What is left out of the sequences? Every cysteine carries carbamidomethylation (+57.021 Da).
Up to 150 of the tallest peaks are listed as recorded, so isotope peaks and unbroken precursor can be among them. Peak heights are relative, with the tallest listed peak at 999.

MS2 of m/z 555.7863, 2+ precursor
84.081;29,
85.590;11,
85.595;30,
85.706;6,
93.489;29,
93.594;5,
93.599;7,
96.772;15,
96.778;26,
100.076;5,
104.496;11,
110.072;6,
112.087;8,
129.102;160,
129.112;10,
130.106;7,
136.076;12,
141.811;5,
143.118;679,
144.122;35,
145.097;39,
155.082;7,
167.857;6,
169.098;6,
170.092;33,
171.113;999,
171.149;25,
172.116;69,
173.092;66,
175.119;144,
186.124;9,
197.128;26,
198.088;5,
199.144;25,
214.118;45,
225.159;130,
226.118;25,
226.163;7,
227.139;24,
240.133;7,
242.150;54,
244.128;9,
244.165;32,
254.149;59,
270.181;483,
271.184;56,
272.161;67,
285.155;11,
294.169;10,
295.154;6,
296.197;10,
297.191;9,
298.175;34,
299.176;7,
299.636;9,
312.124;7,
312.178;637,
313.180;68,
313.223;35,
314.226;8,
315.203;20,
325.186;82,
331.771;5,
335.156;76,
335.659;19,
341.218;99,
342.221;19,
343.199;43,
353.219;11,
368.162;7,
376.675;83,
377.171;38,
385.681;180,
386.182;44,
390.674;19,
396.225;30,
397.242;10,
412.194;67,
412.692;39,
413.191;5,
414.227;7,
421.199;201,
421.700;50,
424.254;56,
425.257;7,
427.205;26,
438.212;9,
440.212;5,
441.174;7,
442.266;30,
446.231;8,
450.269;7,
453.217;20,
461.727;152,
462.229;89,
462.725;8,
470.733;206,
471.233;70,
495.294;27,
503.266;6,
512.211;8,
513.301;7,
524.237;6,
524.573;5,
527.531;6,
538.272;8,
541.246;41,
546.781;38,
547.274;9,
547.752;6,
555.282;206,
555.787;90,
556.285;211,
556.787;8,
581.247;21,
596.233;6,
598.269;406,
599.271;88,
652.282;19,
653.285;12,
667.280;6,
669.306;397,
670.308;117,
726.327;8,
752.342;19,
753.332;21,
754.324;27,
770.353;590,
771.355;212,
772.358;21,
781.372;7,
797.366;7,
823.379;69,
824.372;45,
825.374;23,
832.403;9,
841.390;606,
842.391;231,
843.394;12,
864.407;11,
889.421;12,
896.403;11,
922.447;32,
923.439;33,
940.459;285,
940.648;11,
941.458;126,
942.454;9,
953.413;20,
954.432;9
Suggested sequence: AVVATAGNDHR [0.99]
Mods: none
Matched intensity: 84%
Backbone bonds with an ion: 9 of 10
Order not fixed by the main ion series: A1-V2
Annotation:
110.07 → immonium H
112.09 → immonium R-NH3
143.12 → a2
144.12 → a2 13C
145.10 → internal AT-CO
155.08 → internal AT-H2O
171.11 → b2
171.15 → internal VV-CO
172.12 → b2 13C
173.09 → internal AT
175.12 → y1
199.14 → internal VV
226.12 → internal ATA-H2O
244.13 → internal ATA
254.15 → internal VAT-H2O
270.18 → b3
271.18 → b3 13C
272.16 → internal VAT
294.17 → y2-H2O
295.15 → y2-NH3
299.64 → y5^2+
312.18 → y2
313.18 → y2 13C
313.22 → a4
314.23 → a4 13C
335.16 → y6^2+
335.66 → y6^2+ 13C
341.22 → b4
342.22 → b4 13C
343.20 → internal VATA
376.68 → y7-H2O^2+
377.17 → y7-NH3^2+
385.68 → y7^2+
386.18 → y7^2+ 13C
412.19 → y8-H2O^2+
412.69 → y8-H2O^2+ 13C
413.19 → y8-H2O^2+ 13C2
421.20 → y8^2+
421.70 → y8^2+ 13C
424.25 → b5-H2O
425.26 → b5-H2O 13C
427.21 → y3
442.27 → b5
461.73 → y9-H2O^2+
462.23 → y9-H2O^2+ 13C
470.73 → y9^2+
471.23 → y9^2+ 13C
495.29 → b6-H2O
513.30 → b6
541.25 → y4
546.78 → precursor-H2O^2+
547.27 → precursor-NH3^2+
555.79 → precursor^2+
581.25 → y5-NH3
598.27 → y5
599.27 → y5 13C
652.28 → y6-NH3
653.29 → y6-NH3 13C
669.31 → y6
670.31 → y6 13C
752.34 → y7-H2O
753.33 → y7-NH3
770.35 → y7
771.36 → y7 13C
772.36 → y7 13C2
823.38 → y8-H2O
824.37 → y8-NH3
825.37 → y8-NH3 13C
841.39 → y8
842.39 → y8 13C
843.39 → y8 13C2
922.45 → y9-H2O
923.44 → y9-NH3
940.46 → y9
941.46 → y9 13C
942.45 → y9 13C2

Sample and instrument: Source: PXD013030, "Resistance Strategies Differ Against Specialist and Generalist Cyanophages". Conditions of this sample: organism: Synechococcus; treatment: cyanophage infection. Protein cleavage by trypsin. The instrument in this experiment was Q Exactive; ions were fragmented by HCD.